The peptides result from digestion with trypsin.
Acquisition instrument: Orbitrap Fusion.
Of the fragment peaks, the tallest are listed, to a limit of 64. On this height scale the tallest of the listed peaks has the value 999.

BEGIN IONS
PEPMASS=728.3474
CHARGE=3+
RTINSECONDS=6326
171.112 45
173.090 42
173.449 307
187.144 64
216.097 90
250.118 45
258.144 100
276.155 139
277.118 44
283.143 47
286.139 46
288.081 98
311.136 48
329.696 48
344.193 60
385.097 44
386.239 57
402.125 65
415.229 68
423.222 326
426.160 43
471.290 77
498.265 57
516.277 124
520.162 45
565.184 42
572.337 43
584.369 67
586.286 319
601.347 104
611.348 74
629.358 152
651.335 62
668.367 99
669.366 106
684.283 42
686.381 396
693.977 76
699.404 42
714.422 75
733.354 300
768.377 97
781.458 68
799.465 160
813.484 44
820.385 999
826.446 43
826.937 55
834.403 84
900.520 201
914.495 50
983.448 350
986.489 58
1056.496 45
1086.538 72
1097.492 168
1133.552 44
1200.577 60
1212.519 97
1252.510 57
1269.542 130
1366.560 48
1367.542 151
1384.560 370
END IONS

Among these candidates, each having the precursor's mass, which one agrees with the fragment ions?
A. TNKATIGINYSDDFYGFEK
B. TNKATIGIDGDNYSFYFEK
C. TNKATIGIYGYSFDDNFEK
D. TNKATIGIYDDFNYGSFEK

B, i.e. TNKATIGIDGDNYSFYFEK. Match counts for b and y ions: 10 for A, 20 for B, 10 for C and 10 for D.

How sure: 99%
Peak assignments: 171.112 int. IG | 216.097 b2 | 258.144 y2-18 | 276.155 y2 | 277.118 int. FE | 283.143 int. FY-28 | 286.139 int. GID | 288.081 int. DGD | 311.136 int. FY | 344.193 b3 | 402.125 int. DGDN | 415.229 b4 | 423.222 y3 | 498.265 b5-18 | 516.277 b5 | 586.286 y4 | 611.348 b6-18 | 629.358 b6 | 668.367 b7-18 | 686.381 b7 | 733.354 y5 | 781.458 b8-18 | 799.465 b8 | 820.385 y6 | 914.495 b9 | 983.448 y7 | 1086.538 b11 | 1097.492 y8 | 1200.577 b12 | 1212.519 y9 | 1252.510 y10-17 | 1269.542 y10 | 1366.560 y11-18 | 1367.542 y11-17 | 1384.560 y11